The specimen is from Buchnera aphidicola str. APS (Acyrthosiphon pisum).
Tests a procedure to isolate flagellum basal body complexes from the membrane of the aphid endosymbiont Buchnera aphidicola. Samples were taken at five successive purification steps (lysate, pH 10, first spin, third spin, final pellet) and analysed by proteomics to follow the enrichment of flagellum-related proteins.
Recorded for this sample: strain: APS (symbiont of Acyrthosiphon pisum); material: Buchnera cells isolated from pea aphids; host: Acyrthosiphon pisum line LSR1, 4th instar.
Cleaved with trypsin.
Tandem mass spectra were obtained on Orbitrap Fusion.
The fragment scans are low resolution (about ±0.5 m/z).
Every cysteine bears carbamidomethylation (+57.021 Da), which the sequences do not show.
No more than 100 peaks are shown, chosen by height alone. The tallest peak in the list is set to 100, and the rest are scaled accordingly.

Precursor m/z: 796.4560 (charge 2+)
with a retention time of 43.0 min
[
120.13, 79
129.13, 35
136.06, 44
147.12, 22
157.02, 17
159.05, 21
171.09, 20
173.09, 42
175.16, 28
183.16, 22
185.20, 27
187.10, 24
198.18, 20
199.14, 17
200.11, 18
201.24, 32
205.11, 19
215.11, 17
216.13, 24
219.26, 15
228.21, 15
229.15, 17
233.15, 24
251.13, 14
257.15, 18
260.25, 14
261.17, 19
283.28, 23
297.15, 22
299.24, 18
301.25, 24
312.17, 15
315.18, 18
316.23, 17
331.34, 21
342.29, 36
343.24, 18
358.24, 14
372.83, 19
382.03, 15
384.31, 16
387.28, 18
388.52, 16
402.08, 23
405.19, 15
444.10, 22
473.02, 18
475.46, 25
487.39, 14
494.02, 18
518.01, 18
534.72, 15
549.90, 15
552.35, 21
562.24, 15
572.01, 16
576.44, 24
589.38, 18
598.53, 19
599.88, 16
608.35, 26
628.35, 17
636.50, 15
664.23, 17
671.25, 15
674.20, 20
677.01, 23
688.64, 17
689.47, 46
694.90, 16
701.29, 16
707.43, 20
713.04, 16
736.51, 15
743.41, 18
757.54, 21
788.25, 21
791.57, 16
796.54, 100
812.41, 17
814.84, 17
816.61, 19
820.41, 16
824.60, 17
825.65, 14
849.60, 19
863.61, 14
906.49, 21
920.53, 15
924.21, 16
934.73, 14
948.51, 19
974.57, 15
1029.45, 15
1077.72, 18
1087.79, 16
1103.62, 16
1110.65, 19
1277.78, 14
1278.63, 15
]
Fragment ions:
mz,ion
147.12,y1 +K
475.46,y4 +SLK
589.38,y5 +N
736.51,y6 +F
849.60,y7 +I
1077.72,y9 +DI
1277.78,y11 +SI
216.13,b2 +NT
315.18,b3 +V
402.08,b4 +S
743.41,b7 +IDI
129.13,y1-18
257.15,y2-18
198.18,b2-18
297.15,b3-18
384.31,b4-18
487.39,a5
120.13,F immonium
Ranked matches:
* NTVSIDIIFNSLKK, probability 99%
Molecular formula: C72H122N18O22
Calculated monoisotopic mass: 1590.8981 Da
Precursor error: -0.4 ppm
Bond coverage: 9 of 13
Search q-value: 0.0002
Protein: Anthranilate synthase component 2 (trpG, Q44696)
Residues: 33-46
Measured neutral mass: 1590.897 Da
Stretches of unproven order: N1-T2, D6-I7, S11-K13